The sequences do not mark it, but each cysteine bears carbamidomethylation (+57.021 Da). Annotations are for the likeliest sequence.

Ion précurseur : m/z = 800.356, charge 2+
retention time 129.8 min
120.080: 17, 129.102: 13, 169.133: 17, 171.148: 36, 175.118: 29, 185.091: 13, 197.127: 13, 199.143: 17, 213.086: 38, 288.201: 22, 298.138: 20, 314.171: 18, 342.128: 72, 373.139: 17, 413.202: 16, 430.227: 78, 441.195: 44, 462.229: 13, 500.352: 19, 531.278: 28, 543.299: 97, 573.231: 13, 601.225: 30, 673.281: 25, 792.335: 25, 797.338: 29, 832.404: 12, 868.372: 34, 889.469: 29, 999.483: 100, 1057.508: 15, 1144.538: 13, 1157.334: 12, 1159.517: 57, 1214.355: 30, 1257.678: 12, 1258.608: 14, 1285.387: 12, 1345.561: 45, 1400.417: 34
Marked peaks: 430.23 is y4; 531.28 is y5; 999.48 is y9; 1159.52 is y10; 213.09 is b2; 342.13 is b3; 441.20 is b4; 601.23 is b5; 129.10 is y1-H2O; 413.20 is y4-NH3; 185.09 is a2; 573.23 is a5
Top candidate: PDEVCPANWTPGEK
Confidence in the match: 90%
Other contenders: none
Mods: only the fixed ones
Formula: C69H102N18O24S
Calculated monoisotopic mass: 1598.7035 Da
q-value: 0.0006
Neutral mass: 1598.697 Da

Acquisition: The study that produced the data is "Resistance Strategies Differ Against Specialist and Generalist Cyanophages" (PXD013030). Proteins were digested with trypsin. Fragment spectra were generated by HCD and measured on Q Exactive.